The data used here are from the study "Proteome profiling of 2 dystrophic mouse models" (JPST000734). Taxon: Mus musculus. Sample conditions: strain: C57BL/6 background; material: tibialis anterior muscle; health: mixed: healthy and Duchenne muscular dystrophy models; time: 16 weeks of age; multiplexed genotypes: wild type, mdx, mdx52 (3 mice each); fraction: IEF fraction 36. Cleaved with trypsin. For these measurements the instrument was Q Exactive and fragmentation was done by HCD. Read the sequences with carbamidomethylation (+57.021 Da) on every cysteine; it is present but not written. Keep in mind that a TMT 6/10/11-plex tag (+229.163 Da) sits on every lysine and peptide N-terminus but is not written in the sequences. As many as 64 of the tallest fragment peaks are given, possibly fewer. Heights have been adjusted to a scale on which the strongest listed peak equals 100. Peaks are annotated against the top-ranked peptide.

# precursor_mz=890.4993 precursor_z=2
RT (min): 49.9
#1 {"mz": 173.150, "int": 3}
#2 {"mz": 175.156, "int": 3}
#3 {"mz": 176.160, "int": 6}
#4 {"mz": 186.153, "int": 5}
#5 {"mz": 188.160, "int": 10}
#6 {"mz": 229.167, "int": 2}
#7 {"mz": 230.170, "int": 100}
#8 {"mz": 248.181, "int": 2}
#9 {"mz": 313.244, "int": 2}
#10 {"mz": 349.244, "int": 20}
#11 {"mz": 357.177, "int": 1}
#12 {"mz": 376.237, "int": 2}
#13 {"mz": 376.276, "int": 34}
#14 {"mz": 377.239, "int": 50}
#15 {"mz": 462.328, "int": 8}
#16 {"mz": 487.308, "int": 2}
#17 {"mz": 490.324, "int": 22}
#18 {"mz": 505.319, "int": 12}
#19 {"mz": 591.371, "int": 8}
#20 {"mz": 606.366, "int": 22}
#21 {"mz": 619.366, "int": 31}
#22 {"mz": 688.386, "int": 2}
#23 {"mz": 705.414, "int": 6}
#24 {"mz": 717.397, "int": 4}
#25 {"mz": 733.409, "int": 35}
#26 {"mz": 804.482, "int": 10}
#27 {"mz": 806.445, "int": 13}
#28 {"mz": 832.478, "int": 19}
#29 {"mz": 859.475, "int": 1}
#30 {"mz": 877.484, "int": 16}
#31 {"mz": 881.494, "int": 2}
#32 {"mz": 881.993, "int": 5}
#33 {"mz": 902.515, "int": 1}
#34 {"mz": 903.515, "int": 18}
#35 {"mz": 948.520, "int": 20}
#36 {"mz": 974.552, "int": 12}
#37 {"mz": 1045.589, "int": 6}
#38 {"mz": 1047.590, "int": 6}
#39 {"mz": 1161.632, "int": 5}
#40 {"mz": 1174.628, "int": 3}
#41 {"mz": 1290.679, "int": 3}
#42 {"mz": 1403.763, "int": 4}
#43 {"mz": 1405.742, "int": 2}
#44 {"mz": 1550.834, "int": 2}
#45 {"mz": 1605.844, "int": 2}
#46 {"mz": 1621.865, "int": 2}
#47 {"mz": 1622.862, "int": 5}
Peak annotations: 376.276 (y1), 505.319 (y2), 606.366 (y3), 806.445 (y5), 877.484 (y6), 948.520 (y7), 1047.590 (y8), 1161.632 (y9), 1290.679 (y10), 1403.763 (y11), 377.239 (b1), 490.324 (b2), 619.366 (b3), 733.409 (b4), 832.478 (b5), 903.515 (b6), 974.552 (b7), 1045.589 (b8), 1174.628 (b9), 487.308 (y2-18), 717.397 (y4-18), 859.475 (y6-18), 349.244 (a1), 462.328 (a2), 591.371 (a3), 705.414 (a4), 804.482 (a5), 881.494 (prec-18^2+), 881.993 (prec-17^2+), 357.177 (internal LEN), 230.170 (whole tag)
Potential peptides:
1. FLENVAAAETEK, probability 99%
PTMs: only the fixed ones | Precursor mass error: +1.1 ppm | Share of listed intensity explained: 91% | Bond coverage: 11 of 11 | Source protein: FH1/FH2 domain-containing protein 1 (Fhod1, Q6P9Q4) | Observed mass: 1778.984 Da | Order taken from the database: none